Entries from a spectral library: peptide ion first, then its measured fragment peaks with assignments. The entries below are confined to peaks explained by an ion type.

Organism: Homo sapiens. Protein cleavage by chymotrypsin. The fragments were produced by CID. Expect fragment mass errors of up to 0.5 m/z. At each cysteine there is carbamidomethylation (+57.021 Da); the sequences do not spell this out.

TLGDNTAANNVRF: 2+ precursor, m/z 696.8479
322.28 (Intensität 394) "y2";
387.19 (Intensität 87) "b4";
421.29 (Intensität 161) "y3";
501.26 (Intensität 74) "b5";
535.30 (Intensität 239) "y4";
584.32 (Intensität 156) "b6-H2O";
589.90 (Intensität 310) "y11++";
602.34 (Intensität 98) "b6";
614.49 (Intensität 743) "b12++";
631.32 (Intensität 126) "y5-H2O";
646.46 (Intensität 108) "y12++";
649.40 (Intensität 457) "y5";
650.41 (Intensität 102) "y5 iso1";
655.30 (Intensität 215) "b7-H2O";
673.37 (Intensität 302) "b7";
674.44 (Intensität 88) "b7 iso1";
688.02 (Intensität 1000) "precursor-H2O++";
720.41 (Intensität 837) "y6";
721.37 (Intensität 191) "y6 iso1";
726.34 (Intensität 97) "b8-H2O";
727.34 (Intensität 138) "b8-NH3";
791.44 (Intensität 631) "y7";
792.44 (Intensität 149) "y7 iso1";
840.39 (Intensität 86) "b9-H2O";
841.39 (Intensität 105) "b9-NH3";
858.50 (Intensität 78) "b9";
892.48 (Intensität 298) "y8";
893.47 (Intensität 93) "y8 iso1";
1006.49 (Intensität 230) "y9";
1053.56 (Intensität 77) "b11-H2O";
1054.49 (Intensität 173) "b11-NH3";
1071.51 (Intensität 205) "b11";
1121.52 (Intensität 79) "y10";
1161.51 (Intensität 80) "y11-NH3";
1178.58 (Intensität 616) "y11";
1179.55 (Intensität 194) "y11 iso1"
Assignment confidence: 0.99

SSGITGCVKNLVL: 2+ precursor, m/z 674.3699
231.22 (Intensität 35) "y2";
317.23 (Intensität 32) "a4";
345.19 (Intensität 30) "b4";
586.46 (Intensität 177) "y5";
609.00 (Intensität 1000) "b12++";
665.24 (Intensität 111) "precursor-H2O++";
762.35 (Intensität 102) "b8";
763.44 (Intensität 33) "b8 iso1";
872.49 (Intensität 53) "b9-H2O";
890.41 (Intensität 43) "b9";
902.41 (Intensität 55) "y8";
903.52 (Intensität 34) "y8 iso1";
1003.55 (Intensität 77) "y9";
1117.55 (Intensität 201) "b11";
1118.53 (Intensität 70) "b11 iso1"
Assignment confidence: 0.99